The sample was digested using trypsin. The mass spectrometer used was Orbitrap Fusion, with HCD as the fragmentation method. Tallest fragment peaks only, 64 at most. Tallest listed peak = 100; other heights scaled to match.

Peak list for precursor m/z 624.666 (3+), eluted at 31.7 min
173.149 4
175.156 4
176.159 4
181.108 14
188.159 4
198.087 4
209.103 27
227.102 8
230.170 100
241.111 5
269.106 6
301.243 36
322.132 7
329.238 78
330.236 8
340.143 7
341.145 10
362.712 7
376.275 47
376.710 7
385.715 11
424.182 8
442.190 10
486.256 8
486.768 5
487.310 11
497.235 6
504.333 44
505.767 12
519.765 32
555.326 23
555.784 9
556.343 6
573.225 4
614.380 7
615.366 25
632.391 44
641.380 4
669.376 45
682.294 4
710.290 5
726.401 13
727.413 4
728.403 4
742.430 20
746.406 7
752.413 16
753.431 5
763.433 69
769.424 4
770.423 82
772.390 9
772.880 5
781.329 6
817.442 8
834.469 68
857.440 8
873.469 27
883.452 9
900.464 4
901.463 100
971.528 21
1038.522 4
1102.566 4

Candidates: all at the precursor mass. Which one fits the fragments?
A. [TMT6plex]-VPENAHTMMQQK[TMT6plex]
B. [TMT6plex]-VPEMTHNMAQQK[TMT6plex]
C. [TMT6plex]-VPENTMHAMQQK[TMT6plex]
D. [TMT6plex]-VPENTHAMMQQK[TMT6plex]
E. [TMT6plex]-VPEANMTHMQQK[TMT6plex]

[TMT6plex]-VPENTMHAMQQK[TMT6plex], option C.

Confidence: confident
Marked peaks: y1 376.275, y2 504.333, y3 632.391, y4 763.433, y5 834.469, y6 971.528, y7 1102.566, b1 329.238, b4 669.376, b5 770.423, b6 901.463, b7 1038.522, b7 2+ 519.765, y2-NH3 487.310, y3-H2O 614.380, y3-NH3 615.366, y4-NH3 746.406, y5-NH3 817.442, b5-H2O 752.413, b6-H2O 883.452, a1 301.243, a4 641.380, a5 742.430, a6 873.469, internal HA-CO 181.108, internal HA 209.103, internal PE 227.102, internal MH-CO 241.111, internal MH 269.106, internal MHA 340.143, internal PEN 341.145, internal PENT 442.190, internal PENTMH 710.290, whole tag 230.170